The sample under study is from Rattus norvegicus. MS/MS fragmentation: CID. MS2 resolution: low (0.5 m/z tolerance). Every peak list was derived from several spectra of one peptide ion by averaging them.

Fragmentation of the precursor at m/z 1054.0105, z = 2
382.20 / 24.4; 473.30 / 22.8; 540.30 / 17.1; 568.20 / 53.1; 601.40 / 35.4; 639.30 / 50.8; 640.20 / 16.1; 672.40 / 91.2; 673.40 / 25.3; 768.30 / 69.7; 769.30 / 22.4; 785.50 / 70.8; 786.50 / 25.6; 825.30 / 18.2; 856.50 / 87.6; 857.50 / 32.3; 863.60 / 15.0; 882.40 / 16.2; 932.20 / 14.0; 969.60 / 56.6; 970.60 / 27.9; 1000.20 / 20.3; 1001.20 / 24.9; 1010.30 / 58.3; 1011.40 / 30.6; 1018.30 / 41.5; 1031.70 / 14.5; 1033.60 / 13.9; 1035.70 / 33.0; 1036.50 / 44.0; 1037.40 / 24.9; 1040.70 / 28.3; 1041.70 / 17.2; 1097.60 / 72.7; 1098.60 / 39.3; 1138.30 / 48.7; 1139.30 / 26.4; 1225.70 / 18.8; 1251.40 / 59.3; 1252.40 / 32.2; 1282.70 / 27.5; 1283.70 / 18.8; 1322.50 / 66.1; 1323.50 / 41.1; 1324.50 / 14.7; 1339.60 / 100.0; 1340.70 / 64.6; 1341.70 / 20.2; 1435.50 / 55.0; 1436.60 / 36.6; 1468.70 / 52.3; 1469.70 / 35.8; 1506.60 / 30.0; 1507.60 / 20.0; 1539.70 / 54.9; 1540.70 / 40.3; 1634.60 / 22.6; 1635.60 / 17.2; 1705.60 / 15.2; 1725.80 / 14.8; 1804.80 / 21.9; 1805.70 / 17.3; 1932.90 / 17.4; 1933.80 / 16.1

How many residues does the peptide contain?
The peptide is 20 residues long.

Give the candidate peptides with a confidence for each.
C(pyrocam)THWAEGGQGALALAQAVQR
Confidence in the match: high

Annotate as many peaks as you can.
b3 at 382.20 | y4 at 473.30 | a4 at 540.30 | b4 at 568.20 | y5 at 601.40 | b5 at 639.30 | b5 M+1 at 640.20 | y6 at 672.40 | y6 M+1 at 673.40 | b6 at 768.30 | b6 M+1 at 769.30 | y7 at 785.50 | y7 M+1 at 786.50 | b7 at 825.30 | y8 at 856.50 | y8 M+1 at 857.50 | y17^2 at 863.60 | b8 at 882.40 | y18^2 at 932.20 | y9 at 969.60 | y9 M+1 at 970.60 | b9 at 1010.30 | b9 M+1 at 1011.40 | y10 at 1040.70 | y10 M+1 at 1041.70 | y11 at 1097.60 | y11 M+1 at 1098.60 | b11 at 1138.30 | b11 M+1 at 1139.30 | y12 at 1225.70 | b12 at 1251.40 | b12 M+1 at 1252.40 | y13 at 1282.70 | y13 M+1 at 1283.70 | b13 at 1322.50 | b13 M+1 at 1323.50 | y14 at 1339.60 | y14 M+1 at 1340.70 | b14 at 1435.50 | b14 M+1 at 1436.60 | y15 at 1468.70 | y15 M+1 at 1469.70 | b15 at 1506.60 | b15 M+1 at 1507.60 | y16 at 1539.70 | y16 M+1 at 1540.70 | b16 at 1634.60 | b16 M+1 at 1635.60 | b17 at 1705.60 | y17 at 1725.80 | b18 at 1804.80 | b18 M+1 at 1805.70 | b19 at 1932.90 | b19 M+1 at 1933.80

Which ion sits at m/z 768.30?
That peak, m/z 768.30, is b6: the first 6 residues (CTHWAE), charge 1+.

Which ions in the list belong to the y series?
y4, y5, y6, y7, y8, y9, y10, y11, y12, y13, y14, y15, y16, y17 and y18.

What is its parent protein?
C-1-tetrahydrofolate synthase, cytoplasmic (Mthfd1, P27653), residues 785 to 804.

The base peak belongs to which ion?
m/z 1339.60 = y14; the last 14 residues (GGQGALALAQAVQR), charge 1+.